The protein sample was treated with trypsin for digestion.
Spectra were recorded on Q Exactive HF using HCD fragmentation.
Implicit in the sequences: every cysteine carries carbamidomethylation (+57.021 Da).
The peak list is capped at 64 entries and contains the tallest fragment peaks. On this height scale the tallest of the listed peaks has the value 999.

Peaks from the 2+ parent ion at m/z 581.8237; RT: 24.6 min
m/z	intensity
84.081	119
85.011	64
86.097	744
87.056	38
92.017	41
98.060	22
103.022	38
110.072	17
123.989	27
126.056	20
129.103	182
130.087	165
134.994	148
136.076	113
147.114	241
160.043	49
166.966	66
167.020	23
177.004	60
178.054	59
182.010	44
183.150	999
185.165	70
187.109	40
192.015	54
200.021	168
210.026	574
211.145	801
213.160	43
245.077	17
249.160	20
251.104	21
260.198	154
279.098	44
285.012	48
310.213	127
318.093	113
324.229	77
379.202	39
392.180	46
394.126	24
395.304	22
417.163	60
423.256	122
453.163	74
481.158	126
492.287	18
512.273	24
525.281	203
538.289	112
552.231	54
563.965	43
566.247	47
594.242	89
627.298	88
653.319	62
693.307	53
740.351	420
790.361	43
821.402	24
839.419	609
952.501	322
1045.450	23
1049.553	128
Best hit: IPLVSDDYLK
Assignment confidence: 0.99
PTMs: none | Bonds covered: 8 of 9 | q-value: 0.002 | Observed mass: 1161.633 Da | Termini: one end was not made by the enzyme | Order taken from the database: D7-Y8
Interpreted peaks:
183.150 a2
211.145 b2
86.097 imm. L/I
839.419 y7
740.351 y6
952.501 y8
147.114 y1
525.281 y9²⁺
129.103 y1-H2O
130.087 y1-NH3
260.198 y2
1049.553 y9
310.213 internal PLV
481.158 internal SDDY
84.081 imm. K-NH3
136.076 imm. Y
318.093 internal SDD
538.289 y4
627.298 internal PLVSDD
324.229 b3
185.165 internal LV-CO
653.319 y5
417.163 internal VSDD
392.180 internal DYL
279.098 internal DY
213.160 internal LV
187.109 internal VS
394.126 internal DDY
512.273 internal PLVSD
821.402 y7-H2O
251.104 internal DY-CO